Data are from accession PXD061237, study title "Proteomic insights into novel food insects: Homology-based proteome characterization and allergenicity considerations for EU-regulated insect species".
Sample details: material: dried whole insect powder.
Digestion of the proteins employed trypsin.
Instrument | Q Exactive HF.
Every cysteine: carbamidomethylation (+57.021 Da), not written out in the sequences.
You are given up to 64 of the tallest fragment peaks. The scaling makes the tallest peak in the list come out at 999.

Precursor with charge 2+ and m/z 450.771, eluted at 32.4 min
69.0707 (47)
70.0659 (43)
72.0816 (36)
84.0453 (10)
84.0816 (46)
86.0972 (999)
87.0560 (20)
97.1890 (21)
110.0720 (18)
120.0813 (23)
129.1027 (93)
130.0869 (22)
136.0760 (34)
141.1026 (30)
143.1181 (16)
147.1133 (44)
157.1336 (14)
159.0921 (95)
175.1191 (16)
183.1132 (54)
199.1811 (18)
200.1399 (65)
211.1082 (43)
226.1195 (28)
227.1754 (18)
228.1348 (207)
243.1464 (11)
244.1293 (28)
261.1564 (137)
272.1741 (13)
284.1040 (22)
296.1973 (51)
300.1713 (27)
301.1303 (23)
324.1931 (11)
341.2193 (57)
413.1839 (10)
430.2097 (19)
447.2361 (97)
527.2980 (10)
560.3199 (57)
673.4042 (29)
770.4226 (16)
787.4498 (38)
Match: INILWNK (0.50); or INIIWNK (0.50)
Measured neutral mass: 899.527 Da
Fragment matches, assuming the first: immonium K-NH3 84.0816, immonium L/I 86.0972, immonium N 87.0560, y1-H2O 129.1027, y1-NH3 130.0869, y1 147.1133, immonium W 159.0921, int. IL-CO 199.1811, a2 200.1399, b2-NH3 211.1082, int. IL 227.1754, b2 228.1348, y2-H2O 243.1464, y2-NH3 244.1293, y2 261.1564, int. LW-CO 272.1741, int. LW 300.1713, int. WN 301.1303, b3-NH3 324.1931, b3 341.2193, y3-NH3 430.2097, y3 447.2361, int. NILW 527.2980, y4 560.3199, y5 673.4042, y6-NH3 770.4226, y6 787.4498